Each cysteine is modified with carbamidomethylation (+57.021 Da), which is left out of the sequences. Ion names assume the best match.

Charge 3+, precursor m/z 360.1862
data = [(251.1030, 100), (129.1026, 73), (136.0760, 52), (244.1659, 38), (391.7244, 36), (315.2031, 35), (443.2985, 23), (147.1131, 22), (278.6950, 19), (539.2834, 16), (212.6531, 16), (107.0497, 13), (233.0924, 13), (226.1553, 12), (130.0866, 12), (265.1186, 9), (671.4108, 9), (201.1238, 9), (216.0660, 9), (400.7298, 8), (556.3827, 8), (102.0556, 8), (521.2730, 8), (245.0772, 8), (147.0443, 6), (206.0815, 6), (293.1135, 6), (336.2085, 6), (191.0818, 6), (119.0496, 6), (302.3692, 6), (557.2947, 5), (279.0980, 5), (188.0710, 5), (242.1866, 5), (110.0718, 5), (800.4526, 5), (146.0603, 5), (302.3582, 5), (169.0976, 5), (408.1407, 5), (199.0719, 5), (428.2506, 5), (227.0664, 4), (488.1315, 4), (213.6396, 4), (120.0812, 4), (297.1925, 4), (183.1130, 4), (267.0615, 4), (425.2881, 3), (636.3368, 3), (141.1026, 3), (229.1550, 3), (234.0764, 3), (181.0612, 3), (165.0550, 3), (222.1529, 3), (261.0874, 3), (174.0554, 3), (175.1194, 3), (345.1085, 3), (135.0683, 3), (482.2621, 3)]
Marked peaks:
* 251.1030 = a2
* 129.1026 = y1-H2O
* 136.0760 = imm Y
* 244.1659 = y2
* 391.7244 = y7-H2O++
* 315.2031 = y3
* 443.2985 = y4
* 147.1131 = y1
* 278.6950 = y5++
* 226.1553 = y2-H2O
* 130.0866 = y1-NH3
* 265.1186 = internal YE-CO
* 671.4108 = y6
* 400.7298 = y7++
* 556.3827 = y5
* 102.0556 = imm E
* 245.0772 = internal ED
* 293.1135 = internal YE
* 336.2085 = y6++
* 279.0980 = b2
* 242.1866 = internal IK
* 800.4526 = y7
* 169.0976 = internal AP
* 408.1407 = b3
* 428.2506 = internal DIKA
* 227.0664 = internal ED-H2O
* 213.6396 = y4-NH3++
* 297.1925 = y3-H2O
* 425.2881 = y4-H2O
* 141.1026 = internal AP-CO
* 222.1529 = y4++
* 261.0874 = b2-H2O
* 482.2621 = y8++
Rank 1: DYEDIKAPK
Reliability: 99%
Modified residues: none
Mass error: +2.3 ppm
Share of listed intensity explained: 75%
Bond coverage: 8 of 8
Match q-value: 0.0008
Precursor neutral mass: 1077.537 Da

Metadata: Taxonomy: Legionella pneumophila. The proteins were cleaved with trypsin. How were the spectra acquired? On Q Exactive, using HCD.